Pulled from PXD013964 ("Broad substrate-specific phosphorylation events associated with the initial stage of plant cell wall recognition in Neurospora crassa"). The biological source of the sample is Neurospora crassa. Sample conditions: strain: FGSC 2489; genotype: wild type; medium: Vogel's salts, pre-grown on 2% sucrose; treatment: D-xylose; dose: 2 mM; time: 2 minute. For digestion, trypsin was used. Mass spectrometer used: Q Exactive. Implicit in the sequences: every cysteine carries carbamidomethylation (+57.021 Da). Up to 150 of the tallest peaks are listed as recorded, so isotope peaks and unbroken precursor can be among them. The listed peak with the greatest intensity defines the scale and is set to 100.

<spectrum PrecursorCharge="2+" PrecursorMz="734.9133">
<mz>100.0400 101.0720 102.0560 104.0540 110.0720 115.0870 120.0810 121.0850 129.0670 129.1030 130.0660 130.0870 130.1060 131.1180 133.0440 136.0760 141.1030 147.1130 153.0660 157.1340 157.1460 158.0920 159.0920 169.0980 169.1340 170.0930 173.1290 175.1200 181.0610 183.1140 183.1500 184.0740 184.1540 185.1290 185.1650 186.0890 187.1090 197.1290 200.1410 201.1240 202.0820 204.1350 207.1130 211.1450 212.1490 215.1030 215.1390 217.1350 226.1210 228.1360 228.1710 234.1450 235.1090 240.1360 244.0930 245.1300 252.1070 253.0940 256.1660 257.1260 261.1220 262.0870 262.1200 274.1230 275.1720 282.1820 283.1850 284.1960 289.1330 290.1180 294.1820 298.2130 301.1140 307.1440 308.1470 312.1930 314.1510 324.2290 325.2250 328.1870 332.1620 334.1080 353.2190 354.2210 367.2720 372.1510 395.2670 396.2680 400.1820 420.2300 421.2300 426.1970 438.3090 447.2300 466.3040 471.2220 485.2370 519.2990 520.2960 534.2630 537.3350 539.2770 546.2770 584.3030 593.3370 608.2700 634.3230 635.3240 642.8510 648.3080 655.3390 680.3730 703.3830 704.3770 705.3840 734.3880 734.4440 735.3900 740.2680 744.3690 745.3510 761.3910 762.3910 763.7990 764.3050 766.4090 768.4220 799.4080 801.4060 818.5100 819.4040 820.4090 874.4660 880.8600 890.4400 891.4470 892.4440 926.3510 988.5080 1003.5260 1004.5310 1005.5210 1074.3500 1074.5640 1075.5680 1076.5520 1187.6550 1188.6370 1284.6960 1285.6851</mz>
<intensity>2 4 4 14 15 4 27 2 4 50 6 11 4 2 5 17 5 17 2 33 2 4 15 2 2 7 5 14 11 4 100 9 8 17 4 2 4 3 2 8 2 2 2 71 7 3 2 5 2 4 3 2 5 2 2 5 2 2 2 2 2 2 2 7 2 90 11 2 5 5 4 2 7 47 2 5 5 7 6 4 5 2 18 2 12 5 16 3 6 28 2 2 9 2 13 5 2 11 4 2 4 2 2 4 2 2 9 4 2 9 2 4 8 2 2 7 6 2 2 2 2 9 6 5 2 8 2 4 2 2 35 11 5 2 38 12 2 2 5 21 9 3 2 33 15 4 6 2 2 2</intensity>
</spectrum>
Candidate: AIPLALAGQDVLCK
How sure: very strong, 99%
Modifications: only the fixed ones
Monoisotopic mass: 1467.8119 Da
Mass error: +0.1 ppm
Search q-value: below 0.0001
Taxon: Neurospora crassa
Neutral mass: 1467.812 Da
Peak annotations: b3 (282.1820) | y1-H2O (129.1030) | y2 (307.1440) | y8 (890.4400) | y7 (819.4040) | y10 (1074.5640) | a2 (157.1340) | y3 (420.2300) | y9 (1003.5260) | b2 (185.1290) | y1 (147.1130) | b4 (395.2670) | y10 isotope (1075.5680) | b5 (466.3040) | a4 (367.2720) | y8 isotope (891.4470) | y1-NH3 (130.0870) | y7 isotope (820.4090) | y4 (519.2990) | b3 isotope (283.1850) | y9 isotope (1004.5310) | y5 (634.3230) | a5 (438.3090) | int(IPL) (324.2290) | int(GQD) (301.1140) | y11 (1187.6550) | int(GQDV) (400.1820) | int(AGQD) (372.1510) | y2-NH3 (290.1180) | y2-H2O (289.1330) | imm(C(cam)) (133.0440) | imm(Q) (101.0720) | y1-H2O isotope (130.1060) | int(DVL) (328.1870) | y5 isotope (635.3240) | b4 isotope (396.2680) | y6-NH3 (745.3510) | y2 isotope (308.1470) | y12 (1284.6960) | y6-H2O (744.3690) | y3 isotope (421.2300) | y8 2nd isotope (892.4440) | int(LAL) (298.2130) | int(ALA) (256.1660) | int(AGQ) (257.1260) | y12++ (642.8510)